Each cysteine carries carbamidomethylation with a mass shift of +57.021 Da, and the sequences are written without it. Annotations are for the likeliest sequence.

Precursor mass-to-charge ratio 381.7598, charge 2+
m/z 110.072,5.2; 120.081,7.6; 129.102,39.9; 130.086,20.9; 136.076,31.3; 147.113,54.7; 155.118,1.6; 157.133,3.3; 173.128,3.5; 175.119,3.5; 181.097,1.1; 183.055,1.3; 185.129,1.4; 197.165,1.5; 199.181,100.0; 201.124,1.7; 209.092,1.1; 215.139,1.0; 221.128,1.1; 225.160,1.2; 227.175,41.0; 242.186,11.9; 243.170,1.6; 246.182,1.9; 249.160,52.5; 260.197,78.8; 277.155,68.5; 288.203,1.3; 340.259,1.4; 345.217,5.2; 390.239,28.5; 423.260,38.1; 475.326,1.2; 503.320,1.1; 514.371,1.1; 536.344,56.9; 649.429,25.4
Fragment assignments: 199.181 (a2), 227.175 (b2), 340.259 (b3), 423.260 (y4), 536.344 (y5), 649.429 (y6)
First choice: LLLLPPP - 75%; alternatively something else - 25%
Neutral mass: 761.505 Da

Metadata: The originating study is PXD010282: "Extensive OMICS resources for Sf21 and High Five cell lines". Organisms in this study: Spodoptera frugiperda and Trichoplusia ni. Protein digestion was performed with trypsin. Multiply charged fragments may be listed at their singly charged m/z, since the data were charge-deconvoluted.